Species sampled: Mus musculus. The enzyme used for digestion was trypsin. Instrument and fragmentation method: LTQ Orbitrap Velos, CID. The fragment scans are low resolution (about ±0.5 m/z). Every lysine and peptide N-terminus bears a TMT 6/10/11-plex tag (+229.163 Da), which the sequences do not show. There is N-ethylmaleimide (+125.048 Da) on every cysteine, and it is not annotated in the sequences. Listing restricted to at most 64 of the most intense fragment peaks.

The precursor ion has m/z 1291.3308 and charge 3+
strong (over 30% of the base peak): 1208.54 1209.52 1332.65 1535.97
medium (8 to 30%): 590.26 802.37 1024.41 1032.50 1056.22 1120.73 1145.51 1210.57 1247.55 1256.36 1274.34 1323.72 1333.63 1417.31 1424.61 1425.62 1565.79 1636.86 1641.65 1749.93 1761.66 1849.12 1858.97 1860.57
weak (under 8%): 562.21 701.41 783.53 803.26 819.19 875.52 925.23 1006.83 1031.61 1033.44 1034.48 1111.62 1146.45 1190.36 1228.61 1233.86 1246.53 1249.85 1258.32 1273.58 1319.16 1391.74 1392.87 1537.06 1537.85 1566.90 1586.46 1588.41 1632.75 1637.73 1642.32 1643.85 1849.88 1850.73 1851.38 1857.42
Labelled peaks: y7 (701.41), y10 +PPE (1024.41), y12 +PS (1208.54), y13 +K (1565.79), y13 2+ (783.53), y14 +A (1636.86), y15 +L (1749.93), y16 +V (1849.12), y16 2+ (925.23), y18 2+ +VY (1056.22), y19 2+ +E (1120.73), y22 2+ +GGT (1228.61), y28 2+ (1535.97), y30 2+ +PD (1641.65), b4 (590.26), b6 +PD (802.37), b8 +TE (1032.50), b9 +I (1145.51), b10 +Q (1273.58), b15 (1632.75), b16 +E (1761.66), b22 2+ (1332.65), b24 2+ +PS (1424.61), b27 2+ +PPE (1586.46), y23-H2O 2+ (1247.55), b22-H2O 2+ (1323.72), b6 M+1 (803.26), b8 M+1 (1033.44), b9 M+1 (1146.45), y12 M+1 (1209.52), y13 M+1 (1566.90), y14 M+1 (1637.73)
Proposed peptide: GSSEPDTEIQSGGGTEVYVLAKPSPPEVSGPADR (prob. 99%)
Mods: only the fixed ones | Molecular formula: C161[13C]8H269N41[15N]2O60 | Monoisotopic mass: 3870.9529 Da | Precursor error: +4.6 ppm | Backbone bonds with an ion: 15 of 33